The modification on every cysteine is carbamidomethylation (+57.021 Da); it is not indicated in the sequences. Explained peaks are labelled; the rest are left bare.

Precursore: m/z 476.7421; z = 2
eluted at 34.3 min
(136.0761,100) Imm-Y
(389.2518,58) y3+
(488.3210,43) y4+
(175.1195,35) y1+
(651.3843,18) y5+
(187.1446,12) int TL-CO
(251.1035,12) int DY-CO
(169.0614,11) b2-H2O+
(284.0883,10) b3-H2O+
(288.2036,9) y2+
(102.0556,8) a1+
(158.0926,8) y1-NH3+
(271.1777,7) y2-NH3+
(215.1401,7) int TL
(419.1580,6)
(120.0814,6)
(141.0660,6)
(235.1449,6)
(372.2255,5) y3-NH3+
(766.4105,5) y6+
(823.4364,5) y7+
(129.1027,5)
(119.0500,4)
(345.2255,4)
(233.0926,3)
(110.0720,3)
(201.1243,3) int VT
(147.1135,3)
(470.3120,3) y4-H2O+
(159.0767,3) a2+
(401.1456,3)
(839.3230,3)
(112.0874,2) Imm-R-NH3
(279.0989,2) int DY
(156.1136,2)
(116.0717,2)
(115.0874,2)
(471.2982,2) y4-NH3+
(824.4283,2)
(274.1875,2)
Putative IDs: {"EGDYVTLR": "99%"}
PTMs: none
Formula: C41H65N11O15
Calculated monoisotopic mass: 951.4662 Da
Error: +3.7 ppm
Share of listed intensity explained: 86%
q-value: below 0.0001
Source protein: Large ribosomal subunit protein uL2 (rplB, A0AA87NP29)
Protein positions: 168-175
Precursor neutral mass: 951.470 Da
Order not fixed by the main ion series: none

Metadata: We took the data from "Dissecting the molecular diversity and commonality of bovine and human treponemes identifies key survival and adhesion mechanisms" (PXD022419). Experimental condition: material: cell pellet. The enzyme used for digestion was trypsin. The spectra were recorded on Q Exactive.